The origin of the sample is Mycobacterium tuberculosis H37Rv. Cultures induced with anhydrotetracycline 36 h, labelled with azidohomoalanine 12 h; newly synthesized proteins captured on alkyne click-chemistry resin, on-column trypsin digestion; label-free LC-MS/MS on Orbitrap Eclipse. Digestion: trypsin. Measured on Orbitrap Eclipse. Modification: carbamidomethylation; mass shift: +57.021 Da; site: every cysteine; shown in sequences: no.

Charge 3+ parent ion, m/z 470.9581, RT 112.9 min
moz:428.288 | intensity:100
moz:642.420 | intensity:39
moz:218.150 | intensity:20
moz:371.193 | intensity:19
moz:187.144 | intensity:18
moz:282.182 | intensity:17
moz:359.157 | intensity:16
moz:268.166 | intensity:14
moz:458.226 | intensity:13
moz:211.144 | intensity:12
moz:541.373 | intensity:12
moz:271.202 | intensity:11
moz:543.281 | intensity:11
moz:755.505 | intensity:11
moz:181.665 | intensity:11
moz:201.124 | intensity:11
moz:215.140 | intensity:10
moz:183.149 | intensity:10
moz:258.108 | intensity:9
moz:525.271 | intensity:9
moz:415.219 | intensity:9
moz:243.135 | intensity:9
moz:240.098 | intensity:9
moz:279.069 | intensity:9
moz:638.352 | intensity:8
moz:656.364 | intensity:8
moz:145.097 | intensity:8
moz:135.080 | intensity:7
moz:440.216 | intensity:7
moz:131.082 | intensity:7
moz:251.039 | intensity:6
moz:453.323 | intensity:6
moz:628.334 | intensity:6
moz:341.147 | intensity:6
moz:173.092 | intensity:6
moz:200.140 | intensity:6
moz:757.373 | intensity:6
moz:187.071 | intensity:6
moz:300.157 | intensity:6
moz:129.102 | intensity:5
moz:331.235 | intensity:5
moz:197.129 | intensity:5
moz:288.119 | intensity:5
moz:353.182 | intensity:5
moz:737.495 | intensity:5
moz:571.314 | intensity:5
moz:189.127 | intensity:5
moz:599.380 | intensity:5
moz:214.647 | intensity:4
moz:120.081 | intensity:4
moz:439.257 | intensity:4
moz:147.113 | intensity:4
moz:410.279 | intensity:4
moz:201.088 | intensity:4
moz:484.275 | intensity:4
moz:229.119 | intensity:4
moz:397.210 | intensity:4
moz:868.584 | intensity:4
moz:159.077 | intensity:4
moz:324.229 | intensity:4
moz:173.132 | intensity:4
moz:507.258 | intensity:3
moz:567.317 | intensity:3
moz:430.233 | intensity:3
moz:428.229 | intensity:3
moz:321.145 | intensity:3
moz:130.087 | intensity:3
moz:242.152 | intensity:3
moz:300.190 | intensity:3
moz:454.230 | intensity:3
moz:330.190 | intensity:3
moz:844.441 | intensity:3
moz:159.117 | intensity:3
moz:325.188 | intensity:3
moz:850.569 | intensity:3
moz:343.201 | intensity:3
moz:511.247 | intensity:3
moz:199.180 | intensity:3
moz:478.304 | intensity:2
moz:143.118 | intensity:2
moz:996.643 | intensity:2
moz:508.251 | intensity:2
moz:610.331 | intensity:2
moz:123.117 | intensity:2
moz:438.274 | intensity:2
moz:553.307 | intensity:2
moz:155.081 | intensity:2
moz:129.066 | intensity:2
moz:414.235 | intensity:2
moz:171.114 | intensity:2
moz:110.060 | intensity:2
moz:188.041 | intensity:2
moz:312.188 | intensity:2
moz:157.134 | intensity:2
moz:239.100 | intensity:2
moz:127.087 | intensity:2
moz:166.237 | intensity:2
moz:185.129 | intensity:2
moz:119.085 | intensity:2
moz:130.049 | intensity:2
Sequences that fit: {"ATIEQLLTIPLAK": "very high"}
Theoretical neutral mass: 1409.8494 Da
Precursor error: +2.2 ppm
Explained intensity: 65%
Bond coverage: 10 of 12
Protein match: Malate synthase G (glcB, P9WK17)
Residues: 573-585
Species: Mycobacterium tuberculosis
Order not fixed by the main ion series: A1-T2, I3-E4
Peak annotations:
y1-H2O+ 129.10
y1-NH3+ 130.09
a2+ 145.10
y1+ 147.11
b2-H2O+ 155.08
int(LA-CO) 157.13
b2+ 173.09
int(IP-CO) 183.15
int(LA) 185.13
int(TI-CO) 187.14
int(TI-H2O) 197.13
y2-H2O+ 200.14
y2-NH3+ 201.12
int(IP) 211.14
y4++ 214.65
int(TI) 215.14
y2+ 218.15
int(EQ-H2O) 240.10
int(QL) 242.15
int(IE) 243.14
int(EQ) 258.11
b3-H2O+ 268.17
int(PLA) 282.18
int(IPL) 324.23
y3+ 331.24
int(IEQ-H2O) 353.18
int(IEQ) 371.19
b4-H2O+ 397.21
y4-H2O+ 410.28
b4+ 415.22
y4+ 428.29
int(IEQL) 484.28
b5-H2O+ 525.27
y5+ 541.37
b5+ 543.28
b6-H2O+ 638.35
y6+ 642.42
b6+ 656.36
y7-H2O+ 737.50
y7+ 755.51
y8+ 868.58
y9+ 996.64